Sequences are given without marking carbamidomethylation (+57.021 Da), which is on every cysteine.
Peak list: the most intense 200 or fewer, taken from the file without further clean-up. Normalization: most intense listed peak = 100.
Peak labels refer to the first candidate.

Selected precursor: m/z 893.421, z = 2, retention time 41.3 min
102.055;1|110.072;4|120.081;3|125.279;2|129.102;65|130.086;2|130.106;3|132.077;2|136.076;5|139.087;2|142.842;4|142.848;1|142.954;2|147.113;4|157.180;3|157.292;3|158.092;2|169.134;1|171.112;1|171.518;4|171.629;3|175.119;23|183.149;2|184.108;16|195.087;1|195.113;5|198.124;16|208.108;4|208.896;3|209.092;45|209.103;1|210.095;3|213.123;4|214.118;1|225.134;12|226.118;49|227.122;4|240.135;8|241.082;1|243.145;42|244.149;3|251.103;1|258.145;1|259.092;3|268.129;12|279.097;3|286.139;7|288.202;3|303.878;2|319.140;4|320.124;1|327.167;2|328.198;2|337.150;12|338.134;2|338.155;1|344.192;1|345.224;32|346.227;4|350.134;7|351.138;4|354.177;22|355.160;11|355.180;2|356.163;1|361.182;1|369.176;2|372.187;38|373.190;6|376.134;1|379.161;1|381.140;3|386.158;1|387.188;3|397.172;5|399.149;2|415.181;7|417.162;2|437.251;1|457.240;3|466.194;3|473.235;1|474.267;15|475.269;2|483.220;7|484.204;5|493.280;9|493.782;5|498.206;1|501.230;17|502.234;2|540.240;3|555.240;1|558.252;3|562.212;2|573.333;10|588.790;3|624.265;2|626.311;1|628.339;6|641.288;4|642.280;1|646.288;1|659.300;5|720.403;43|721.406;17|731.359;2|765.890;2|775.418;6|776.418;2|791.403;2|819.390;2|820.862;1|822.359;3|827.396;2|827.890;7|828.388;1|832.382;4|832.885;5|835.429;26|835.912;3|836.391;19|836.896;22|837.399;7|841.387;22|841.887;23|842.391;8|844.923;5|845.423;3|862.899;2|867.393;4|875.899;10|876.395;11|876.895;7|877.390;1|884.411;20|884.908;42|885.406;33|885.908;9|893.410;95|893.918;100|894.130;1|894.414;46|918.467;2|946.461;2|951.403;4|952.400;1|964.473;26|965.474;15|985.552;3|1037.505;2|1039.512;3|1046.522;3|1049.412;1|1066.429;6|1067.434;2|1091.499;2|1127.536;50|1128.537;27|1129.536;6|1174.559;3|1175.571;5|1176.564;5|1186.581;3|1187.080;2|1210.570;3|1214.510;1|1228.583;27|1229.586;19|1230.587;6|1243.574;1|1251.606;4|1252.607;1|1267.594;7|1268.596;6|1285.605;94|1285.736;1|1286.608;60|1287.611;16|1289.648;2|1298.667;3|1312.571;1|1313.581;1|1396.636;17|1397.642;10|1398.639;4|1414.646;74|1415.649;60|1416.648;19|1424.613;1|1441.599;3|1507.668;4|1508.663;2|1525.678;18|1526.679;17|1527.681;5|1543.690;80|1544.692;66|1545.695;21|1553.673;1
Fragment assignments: 175.119 = y1 +R, 288.202 = y2 +L, 345.224 = y3 +G, 474.267 = y4 +E, 573.333 = y5 +V, 720.403 = y6 +F, 835.429 = y7 +D, 964.473 = y8 +E, 1127.536 = y9 +Y, 1228.583 = y10 +T, 1285.605 = y11 +G, 1414.646 = y12 +Q[Deamidated], 1543.690 = y13 +E, 836.391 = y14 2+ +K, 243.145 = b2 +NK, 372.187 = b3 +E, 501.230 = b4 +Q[Deamidated], 558.252 = b5 +G, 659.300 = b6 +T, 822.359 = b7 +Y, 951.403 = b8 +E, 1066.429 = b9 +D, 1312.571 = b11 +FV, 1441.599 = b12 +E, 158.092 = y1-NH3, 328.198 = y3-NH3, 457.240 = y4-NH3, 946.461 = y8-H2O, 1210.570 = y10-H2O, 1267.594 = y11-H2O, 1396.636 = y12-H2O, 1525.678 = y13-H2O, 827.396 = y14-H2O 2+, 827.890 = y14-NH3 2+, 225.134 = b2-H2O, 226.118 = b2-NH3, 354.177 = b3-H2O, 355.160 = b3-NH3, 483.220 = b4-H2O, 484.204 = b4-NH3, 540.240 = b5-H2O, 641.288 = b6-H2O, 1049.412 = b9-NH3, 344.192 = a3, 473.235 = a4, 884.411 = parent-H2O 2+, 884.908 = parent-NH3 2+, 171.112 = internal-GL, 240.135 = internal-KE-H2O, 241.082 = internal-EQ[Deamidated]-H2O, 258.145 = internal-KE, 259.092 = internal-EQ[Deamidated], 268.129 = internal-VEG-H2O, 286.139 = internal-VEG, 369.176 = internal-KEQ[Deamidated]-H2O, 387.188 = internal-KEQ[Deamidated], 417.162 = internal-EQ[Deamidated]GT, 102.055 = imm. E, 120.081 = imm. F, 136.076 = imm. Y, 227.122 = b2-NH3 iso1, 244.149 = b2 iso1, 346.227 = y3 iso1, 355.180 = b3-H2O iso1, 356.163 = b3-NH3 iso1, 373.190 = b3 iso1, 475.269 = y4 iso1, 502.234 = b4 iso1, 721.406 = y6 iso1, 828.388 = y14-NH3 2+ iso1, 836.896 = y14 2+ iso1, 837.399 = y14 2+ iso2, 885.406 = parent-NH3 2+ iso1, 885.908 = parent-NH3 2+ iso2, 952.400 = b8 iso1, 965.474 = y8 iso1, 1067.434 = b9 iso1, 1128.537 = y9 iso1, 1129.536 = y9 iso2, 1229.586 = y10 iso1, 1230.587 = y10 iso2, 1268.596 = y11-H2O iso1, 1286.608 = y11 iso1, 1287.611 = y11 iso2, 1313.581 = b11 iso1, 1397.642 = y12-H2O iso1, 1398.639 = y12-H2O iso2, 1415.649 = y12 iso1, 1416.648 = y12 iso2, 1526.679 = y13-H2O iso1, 1527.681 = y13-H2O iso2, 1544.692 = y13 iso1, 1545.695 = y13 iso2
Putative IDs:
* NKEQ[Deamidated]GTYEDFVEGLR (confidence 0.99)
PTMs: deamidation on Q4 | Share of listed intensity explained: 66% | Bond coverage: 14 of 14 | Observed mass: 1784.827 Da | Order taken from the database: none

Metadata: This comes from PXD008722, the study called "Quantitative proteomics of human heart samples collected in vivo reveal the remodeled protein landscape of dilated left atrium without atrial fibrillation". The material is from Homo sapiens. The digest was prepared with trypsin. Tandem mass spectra were obtained on Q Exactive by means of HCD fragmentation.